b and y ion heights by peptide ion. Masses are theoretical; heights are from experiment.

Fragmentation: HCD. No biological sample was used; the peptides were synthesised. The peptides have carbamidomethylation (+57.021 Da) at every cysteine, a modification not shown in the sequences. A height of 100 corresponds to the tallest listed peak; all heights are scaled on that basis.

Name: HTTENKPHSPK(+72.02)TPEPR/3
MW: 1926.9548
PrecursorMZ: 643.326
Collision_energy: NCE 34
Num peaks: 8
175.119 20 y1
239.114 46 b2
272.172 100 y2
845.431 34 y14^2+
895.955 34 y15^2+
896.484 95 y7
983.516 33 y8
1217.627 55 y10

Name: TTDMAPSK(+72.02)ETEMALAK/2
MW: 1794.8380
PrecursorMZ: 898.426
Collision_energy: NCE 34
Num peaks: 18
147.113 3 y1
203.103 5 b2
218.150 12 y2
318.130 61 b3
331.234 5 y3
402.271 6 y4
449.170 11 b4
520.207 8 b5
533.312 9 y5
638.826 29 y11^2+
662.354 6 y6
674.345 5 y12^2+
763.402 12 y7
892.444 16 y8
1092.561 6 y9
1179.593 13 y10
1276.645 100 y11
1347.682 18 y12

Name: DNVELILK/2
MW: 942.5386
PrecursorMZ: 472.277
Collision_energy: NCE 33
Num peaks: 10
147.113 62 y1
230.077 100 b2
260.197 88 y2
329.146 14 b3
373.281 30 y3
458.188 4 b4
486.365 61 y4
571.272 3 b5
615.408 66 y5
714.476 48 y6

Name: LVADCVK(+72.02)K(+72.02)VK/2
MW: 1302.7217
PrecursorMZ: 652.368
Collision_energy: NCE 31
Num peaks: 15
147.113 76 y1
213.160 100 b2
246.181 19 y2
284.197 15 b3
399.224 5 b4
446.297 42 y3
529.781 5 b8^2+
559.254 1 b5
579.315 2 b9^2+
646.413 49 y4
745.482 19 y5
858.439 5 b7
1020.539 1 y7
1157.623 2 b9
1190.645 3 y9

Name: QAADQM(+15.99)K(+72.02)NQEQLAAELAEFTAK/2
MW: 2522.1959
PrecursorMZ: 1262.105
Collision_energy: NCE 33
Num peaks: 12
147.113 46 y1
218.150 88 y2
319.198 75 y3
386.167 43 b4
466.266 100 y4
595.309 32 y5
661.261 43 b6
666.346 95 y6
779.430 69 y7
908.472 37 y8
979.509 73 y9
1050.547 71 y10

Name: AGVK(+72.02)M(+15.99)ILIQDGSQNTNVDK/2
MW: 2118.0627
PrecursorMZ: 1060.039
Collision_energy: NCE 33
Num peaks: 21
147.113 13 y1
228.134 19 b3
262.140 43 y2
361.208 20 y3
428.250 56 b4
475.251 35 y4
575.286 73 b5
576.299 49 y5
688.370 68 b6
690.342 43 y6
801.454 47 b7
818.400 14 y7
905.432 17 y8
914.538 10 b8
962.454 95 y9
1077.481 71 y10
1205.539 81 y11
1318.623 100 y12
1431.707 91 y13
1544.792 35 y14
1691.827 11 y15

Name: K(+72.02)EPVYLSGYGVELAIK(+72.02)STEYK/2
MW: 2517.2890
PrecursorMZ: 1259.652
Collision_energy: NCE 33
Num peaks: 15
147.113 39 y1
310.176 25 y2
330.166 82 b2
427.219 27 b3
540.266 26 y4
627.298 47 y5
827.415 100 y6
940.499 42 y7
1011.536 34 y8
1124.620 32 y9
1253.662 31 y10
1409.752 57 y12
1629.837 44 y14
1716.869 51 y15
1993.016 24 y17

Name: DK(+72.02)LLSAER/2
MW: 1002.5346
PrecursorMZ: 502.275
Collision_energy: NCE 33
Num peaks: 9
175.119 34 y1
288.161 5 y5^2+
304.162 3 y2
316.150 63 b2
375.199 9 y3
429.234 20 b3
462.231 47 y4
575.315 83 y5
688.399 100 y6

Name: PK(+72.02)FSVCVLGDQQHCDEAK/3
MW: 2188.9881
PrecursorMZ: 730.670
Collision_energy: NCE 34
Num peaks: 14
147.113 31 y1
218.150 34 y2
298.176 100 b2
347.193 10 y3
445.245 44 b3
445.726 3 b7^2+
462.219 12 y4
530.778 4 b9^2+
532.277 24 b4
565.730 4 y9^2+
594.241 4 y10^2+
631.345 38 b5
1060.550 4 b9
1187.475 18 y10

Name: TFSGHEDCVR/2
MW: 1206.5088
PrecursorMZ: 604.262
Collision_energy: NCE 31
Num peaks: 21
175.119 42 y1
249.123 37 b2
274.187 3 y2
336.155 6 b3
408.177 53 y6^2+
434.218 23 y3
436.688 31 y7^2+
467.672 1 b8^2+
480.204 87 y8^2+
530.236 6 b5
549.245 28 y4
553.738 24 y9^2+
659.278 4 b6
678.288 49 y5
774.305 4 b7
815.346 18 y6
872.368 27 y7
934.336 2 b8
959.400 100 y8
1033.404 2 b9
1106.468 1 y9

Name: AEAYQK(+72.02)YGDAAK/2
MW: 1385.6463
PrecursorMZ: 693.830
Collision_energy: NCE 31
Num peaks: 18
147.113 48 y1
201.087 100 b2
218.150 6 y2
272.124 70 b3
289.187 21 y3
312.653 1 y6^2+
404.214 6 y4
435.187 8 b4
461.235 25 y5
476.740 4 y8^2+
558.272 4 y9^2+
593.791 9 y10^2+
624.299 57 y6
824.415 52 y7
926.425 1 b7
952.473 26 y8
1115.537 23 y9
1186.574 24 y10

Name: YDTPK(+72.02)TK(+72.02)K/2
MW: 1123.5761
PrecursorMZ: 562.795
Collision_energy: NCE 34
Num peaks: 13
147.113 32 y1
279.098 73 b2
324.700 1 y4^2+
347.229 19 y2
373.226 63 y5^2+
380.145 7 b3
423.750 17 y6^2+
448.277 39 y3
489.743 2 b7^2+
648.393 24 y4
745.445 100 y5
846.493 33 y6
961.520 25 y7